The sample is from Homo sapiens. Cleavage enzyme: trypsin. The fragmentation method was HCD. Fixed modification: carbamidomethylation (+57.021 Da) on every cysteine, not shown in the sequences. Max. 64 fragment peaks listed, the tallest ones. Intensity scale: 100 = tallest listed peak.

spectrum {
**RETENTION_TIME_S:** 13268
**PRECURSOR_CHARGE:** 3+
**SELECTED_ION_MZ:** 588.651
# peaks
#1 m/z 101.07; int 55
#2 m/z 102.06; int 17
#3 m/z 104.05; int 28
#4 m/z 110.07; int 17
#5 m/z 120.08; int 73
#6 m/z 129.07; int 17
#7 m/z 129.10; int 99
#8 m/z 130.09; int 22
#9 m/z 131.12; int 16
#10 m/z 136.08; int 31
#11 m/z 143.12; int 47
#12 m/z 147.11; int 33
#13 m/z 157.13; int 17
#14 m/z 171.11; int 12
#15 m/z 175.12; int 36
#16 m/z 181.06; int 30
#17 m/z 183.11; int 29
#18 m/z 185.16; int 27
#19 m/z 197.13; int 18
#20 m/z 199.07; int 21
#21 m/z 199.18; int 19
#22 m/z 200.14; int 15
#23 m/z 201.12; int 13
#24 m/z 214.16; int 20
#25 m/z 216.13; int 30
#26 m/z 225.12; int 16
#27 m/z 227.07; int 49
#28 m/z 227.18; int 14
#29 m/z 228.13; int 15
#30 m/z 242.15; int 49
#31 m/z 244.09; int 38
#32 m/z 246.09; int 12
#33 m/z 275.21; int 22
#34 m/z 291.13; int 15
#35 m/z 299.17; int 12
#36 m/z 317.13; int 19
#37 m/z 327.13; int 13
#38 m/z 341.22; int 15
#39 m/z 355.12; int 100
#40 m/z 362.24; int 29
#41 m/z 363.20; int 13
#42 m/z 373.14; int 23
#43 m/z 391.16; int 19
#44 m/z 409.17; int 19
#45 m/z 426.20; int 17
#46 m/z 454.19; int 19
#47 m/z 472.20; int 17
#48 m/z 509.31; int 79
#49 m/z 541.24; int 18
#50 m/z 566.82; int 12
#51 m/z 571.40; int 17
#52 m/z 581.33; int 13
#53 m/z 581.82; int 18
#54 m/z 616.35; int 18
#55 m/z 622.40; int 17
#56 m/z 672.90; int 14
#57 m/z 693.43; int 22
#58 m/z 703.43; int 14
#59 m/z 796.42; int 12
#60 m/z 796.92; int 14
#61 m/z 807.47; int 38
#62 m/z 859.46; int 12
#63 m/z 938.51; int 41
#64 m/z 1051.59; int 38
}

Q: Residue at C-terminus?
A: K = lysine.

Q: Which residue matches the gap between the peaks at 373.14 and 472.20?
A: For a gap of 99.06, the match is valine (V), with residue mass 99.07.

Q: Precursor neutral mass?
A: 1762.931 Da, obtained as 3 × (m/z − 1.00728).

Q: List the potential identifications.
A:
* EDQVIQLMNAIFSKK, high

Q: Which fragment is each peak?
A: 101.07 is imm. Q | 102.06 is a1 | 104.05 is imm. M | 120.08 is imm. F | 129.10 is y1-H2O | 130.09 is y1-NH3 | 147.11 is y1 | 200.14 is internal QV-CO | 214.16 is internal IQ-CO | 216.13 is internal SK | 227.07 is b2-H2O | 228.13 is internal QV | 242.15 is internal IQ | 244.09 is internal DQ | 246.09 is internal MN | 275.21 is y2 | 299.17 is internal NAI | 317.13 is internal MNA | 341.22 is internal QVI | 355.12 is b3-H2O | 362.24 is y3 | 363.20 is internal FSK | 373.14 is b3 | 454.19 is b4-H2O | 472.20 is b4 | 509.31 is y4 | 581.33 is y10-H2O^2+ | 581.82 is y10-NH3^2+ | 622.40 is y5 | 693.43 is y6 | 807.47 is y7 | 938.51 is y8 | 1051.59 is y9

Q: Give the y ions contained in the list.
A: y1, y2, y3, y4, y5, y6, y7, y8 and y9.

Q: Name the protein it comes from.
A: Dolichyl-diphosphooligosaccharide--protein glycosyltransferase subunit 2 (RPN2, P04844), residues 230 to 244.

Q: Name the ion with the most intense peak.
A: At m/z 355.12: b3-H2O, corresponding to the first 3 residues (EDQ), charge 1+ after loss of water.